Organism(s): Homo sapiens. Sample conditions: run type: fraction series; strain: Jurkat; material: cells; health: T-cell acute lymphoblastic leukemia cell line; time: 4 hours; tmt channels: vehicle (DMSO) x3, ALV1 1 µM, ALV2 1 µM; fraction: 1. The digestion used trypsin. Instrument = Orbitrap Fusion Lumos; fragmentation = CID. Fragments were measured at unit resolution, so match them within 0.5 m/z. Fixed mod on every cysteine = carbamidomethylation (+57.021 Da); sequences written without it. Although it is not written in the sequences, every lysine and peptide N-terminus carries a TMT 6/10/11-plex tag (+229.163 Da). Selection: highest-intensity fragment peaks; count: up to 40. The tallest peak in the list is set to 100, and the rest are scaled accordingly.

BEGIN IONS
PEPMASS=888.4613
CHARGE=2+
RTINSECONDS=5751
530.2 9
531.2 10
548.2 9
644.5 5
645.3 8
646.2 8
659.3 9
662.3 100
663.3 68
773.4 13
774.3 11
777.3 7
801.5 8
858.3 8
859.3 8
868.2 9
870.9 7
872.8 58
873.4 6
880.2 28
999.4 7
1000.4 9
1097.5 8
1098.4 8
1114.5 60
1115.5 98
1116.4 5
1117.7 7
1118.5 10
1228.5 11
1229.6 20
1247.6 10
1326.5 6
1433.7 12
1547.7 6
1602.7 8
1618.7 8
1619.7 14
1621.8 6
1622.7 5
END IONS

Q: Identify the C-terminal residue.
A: Arginine, i.e. R.

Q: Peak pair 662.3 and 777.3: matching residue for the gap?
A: The gap is 115.0, which matches aspartate (D), residue mass 115.0.

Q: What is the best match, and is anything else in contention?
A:
#1 NGEENIIDNPYLR - 99%

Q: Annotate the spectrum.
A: 548.2: y4, 662.3: y5, 777.3: y6, 1117.7: y9, 530.2: b3, 659.3: b4, 773.4: b5, 999.4: b7, 1114.5: b8, 1228.5: b9, 531.2: y4-NH3, 645.3: y5-NH3, 873.4: y7-NH3, 1229.6: y10-NH3, 1097.5: b8-NH3

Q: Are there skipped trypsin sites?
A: There are none.

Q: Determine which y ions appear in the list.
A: y4, y5, y6 and y9.